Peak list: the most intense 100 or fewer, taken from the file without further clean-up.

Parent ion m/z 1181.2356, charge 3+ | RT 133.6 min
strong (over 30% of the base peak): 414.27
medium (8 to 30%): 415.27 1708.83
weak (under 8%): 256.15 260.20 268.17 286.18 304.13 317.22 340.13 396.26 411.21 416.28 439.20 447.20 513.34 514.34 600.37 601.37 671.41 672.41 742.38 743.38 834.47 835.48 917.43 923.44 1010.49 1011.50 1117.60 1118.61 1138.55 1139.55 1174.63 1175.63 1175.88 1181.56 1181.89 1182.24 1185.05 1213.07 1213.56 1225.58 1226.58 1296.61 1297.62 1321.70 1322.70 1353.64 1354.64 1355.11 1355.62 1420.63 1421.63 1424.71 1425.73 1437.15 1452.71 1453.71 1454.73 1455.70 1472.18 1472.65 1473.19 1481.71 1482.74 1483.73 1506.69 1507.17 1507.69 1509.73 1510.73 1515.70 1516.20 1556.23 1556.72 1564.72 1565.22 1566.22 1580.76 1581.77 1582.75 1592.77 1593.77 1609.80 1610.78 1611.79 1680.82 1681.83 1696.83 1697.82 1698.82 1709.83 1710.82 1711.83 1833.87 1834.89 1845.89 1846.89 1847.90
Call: C(+39.99)PVVFRGPNGASAGVGAQHSQC(+57.02)FGPWYASVPGLK (70%)
Neutral mass: 3540.685 Da
Annotated peaks: 260.20 [y2], 268.17 [int(PGL)], 317.22 [y3], 340.13 [b3], 396.26 [y4-H2O], 411.21 [a4], 414.27 [y4], 415.27 [y4 isotope], 416.28 [y4 2nd isotope], 439.20 [b4], 447.20 [int(PWY)], 513.34 [y5], 514.34 [y5 isotope], 600.37 [y6], 601.37 [y6 isotope], 671.41 [y7], 672.41 [y7 isotope], 742.38 [b6], 743.38 [b6 isotope], 834.47 [y8], 835.48 [y8 isotope], 917.43 [y16++], 923.44 [b19++], 1010.49 [b9], 1011.50 [b9 isotope], 1117.60 [y10], 1118.61 [y10 isotope], 1138.55 [b11], 1139.55 [b11 isotope], 1174.63 [y11], 1175.63 [y11 isotope], 1225.58 [b12], 1226.58 [b12 isotope], 1296.61 [b13], 1297.62 [b13 isotope], 1321.70 [y12], 1322.70 [y12 isotope], 1353.64 [b14], 1354.64 [b14 isotope], 1424.71 [a15], 1425.73 [a15 isotope], 1452.71 [b15], 1453.71 [b15 isotope], 1481.71 [y13], 1506.69 [b29-NH3++], 1509.73 [b16], 1510.73 [b16 isotope], 1556.23 [b30-NH3++], 1556.72 [b30-NH3++ isotope], 1564.72 [b30++], 1565.22 [b30++ isotope], 1580.76 [b17], 1581.77 [b17 isotope], 1592.77 [y14-NH3], 1593.77 [y14-NH3 isotope], 1609.80 [y14], 1680.82 [a18], 1681.83 [a18 isotope], 1696.83 [y15], 1697.82 [y15 isotope], 1698.82 [y15 2nd isotope], 1708.83 [b18], 1709.83 [b18 isotope], 1833.87 [y16], 1845.89 [b19], 1846.89 [b19 isotope], 1847.90 [b19 2nd isotope]

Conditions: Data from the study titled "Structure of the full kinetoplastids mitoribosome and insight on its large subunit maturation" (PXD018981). Species listed for the study: Leishmania tarentolae and Trypanosoma cruzi cruzi. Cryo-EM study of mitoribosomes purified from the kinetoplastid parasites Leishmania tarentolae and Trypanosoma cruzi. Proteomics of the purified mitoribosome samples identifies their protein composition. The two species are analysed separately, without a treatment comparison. Digestion: trypsin. MS/MS on Q Exactive, fragmentation by HCD.